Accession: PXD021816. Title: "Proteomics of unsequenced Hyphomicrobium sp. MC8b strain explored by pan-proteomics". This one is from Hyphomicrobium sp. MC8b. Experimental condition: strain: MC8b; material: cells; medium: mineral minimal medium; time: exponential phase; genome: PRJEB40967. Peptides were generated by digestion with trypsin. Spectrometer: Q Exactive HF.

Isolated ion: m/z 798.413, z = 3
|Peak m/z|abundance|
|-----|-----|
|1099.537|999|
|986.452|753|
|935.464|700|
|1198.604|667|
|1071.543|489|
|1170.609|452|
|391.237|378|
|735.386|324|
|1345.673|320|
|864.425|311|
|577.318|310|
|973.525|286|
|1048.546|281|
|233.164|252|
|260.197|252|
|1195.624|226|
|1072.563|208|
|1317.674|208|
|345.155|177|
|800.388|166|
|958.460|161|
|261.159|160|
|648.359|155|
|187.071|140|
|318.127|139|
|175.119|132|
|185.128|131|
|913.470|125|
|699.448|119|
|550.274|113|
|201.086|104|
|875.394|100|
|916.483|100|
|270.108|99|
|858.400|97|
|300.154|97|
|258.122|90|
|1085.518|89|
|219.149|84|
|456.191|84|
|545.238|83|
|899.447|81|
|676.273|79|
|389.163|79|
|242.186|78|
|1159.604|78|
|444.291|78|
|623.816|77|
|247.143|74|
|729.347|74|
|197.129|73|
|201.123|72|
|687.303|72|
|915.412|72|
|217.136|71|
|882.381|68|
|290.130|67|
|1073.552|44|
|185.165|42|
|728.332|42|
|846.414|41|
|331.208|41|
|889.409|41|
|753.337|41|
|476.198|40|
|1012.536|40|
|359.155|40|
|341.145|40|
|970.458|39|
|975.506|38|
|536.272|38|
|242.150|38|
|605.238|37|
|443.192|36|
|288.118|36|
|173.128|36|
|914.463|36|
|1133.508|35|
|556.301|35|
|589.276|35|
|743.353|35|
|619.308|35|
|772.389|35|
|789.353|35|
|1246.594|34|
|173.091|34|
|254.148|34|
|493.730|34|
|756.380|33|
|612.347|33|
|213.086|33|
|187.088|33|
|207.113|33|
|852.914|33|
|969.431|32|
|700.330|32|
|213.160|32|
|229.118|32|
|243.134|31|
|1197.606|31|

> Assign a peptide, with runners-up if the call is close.
GEIATDRDGALVFLAESAWMLK (99%)

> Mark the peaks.
1099.537 is b11, 986.452 is b10, 935.464 is y8, 1198.604 is b12, 1071.543 is a11, 1170.609 is a12, 391.237 is y3, 735.386 is y6, 1345.673 is b13, 864.425 is y7, 577.318 is y4, 1048.546 is y9, 233.164 is internal FL-CO, 260.197 is y2, 1195.624 is y10, 1317.674 is a13, 345.155 is internal SAW, 958.460 is a10, 261.159 is internal FL, 648.359 is y5, 187.071 is b2, 318.127 is internal WM, 185.128 is internal IA, 550.274 is b11++, 201.086 is internal AE, 270.108 is internal ATD-H2O, 858.400 is b8, 300.154 is b3, 258.122 is internal AW, 219.149 is internal VF-CO, 389.163 is internal AWM, 242.186 is y2-H2O, 1159.604 is y21-H2O++, 247.143 is internal VF, 915.412 is b9, 290.130 is internal WM-CO, 185.165 is internal LV-CO, 846.414 is y7-H2O, 476.198 is internal SAWM, 359.155 is internal AESA, 242.150 is internal GAL, 288.118 is internal ATD, 173.091 is internal AT, 493.730 is b10++, 969.431 is b10-NH3, 213.160 is internal LV, 243.134 is internal EI

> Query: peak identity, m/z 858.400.
The peak at m/z 858.400 belongs to b8, i.e. the first 8 residues (GEIATDRD), charge 1+.

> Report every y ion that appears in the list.
y2, y3, y4, y5, y6, y7, y8, y9 and y10.

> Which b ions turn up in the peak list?
b2, b3, b8, b9, b10, b11, b12 and b13.